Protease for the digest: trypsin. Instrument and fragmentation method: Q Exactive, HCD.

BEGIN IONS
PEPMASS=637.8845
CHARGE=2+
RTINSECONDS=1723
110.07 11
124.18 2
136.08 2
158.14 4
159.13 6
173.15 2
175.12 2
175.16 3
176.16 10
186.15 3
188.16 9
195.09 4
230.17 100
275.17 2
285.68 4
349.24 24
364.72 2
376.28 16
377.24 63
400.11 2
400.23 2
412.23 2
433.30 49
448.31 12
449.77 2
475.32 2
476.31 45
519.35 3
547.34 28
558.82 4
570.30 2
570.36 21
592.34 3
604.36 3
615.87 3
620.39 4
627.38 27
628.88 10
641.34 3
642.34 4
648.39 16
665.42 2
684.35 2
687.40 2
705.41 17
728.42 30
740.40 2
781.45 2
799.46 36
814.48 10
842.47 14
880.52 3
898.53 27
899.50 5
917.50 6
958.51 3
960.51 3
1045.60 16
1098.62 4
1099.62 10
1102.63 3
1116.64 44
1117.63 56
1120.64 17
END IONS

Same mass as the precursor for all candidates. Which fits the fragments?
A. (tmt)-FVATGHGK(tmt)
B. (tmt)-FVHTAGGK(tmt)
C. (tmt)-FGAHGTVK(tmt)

A. Matched b and y ions by option: 17 for A, 10 for B and 5 for C.

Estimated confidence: 99%
Annotation:
110.07 → imm(H)
195.09 → int GH
230.17 → tag ion
349.24 → a1
364.72 → y5++
376.28 → y1
377.24 → b1
400.23 → y6++
433.30 → y2
448.31 → a2
449.77 → y7++
476.31 → b2
519.35 → a3
547.34 → b3
570.36 → y3
620.39 → a4
627.38 → y4
628.88 → precursor-H2O++
648.39 → b4
687.40 → b5-H2O
705.41 → b5
728.42 → y5
781.45 → y6-H2O
799.46 → y6
814.48 → a6
842.47 → b6
880.52 → y7-H2O
898.53 → y7
899.50 → b7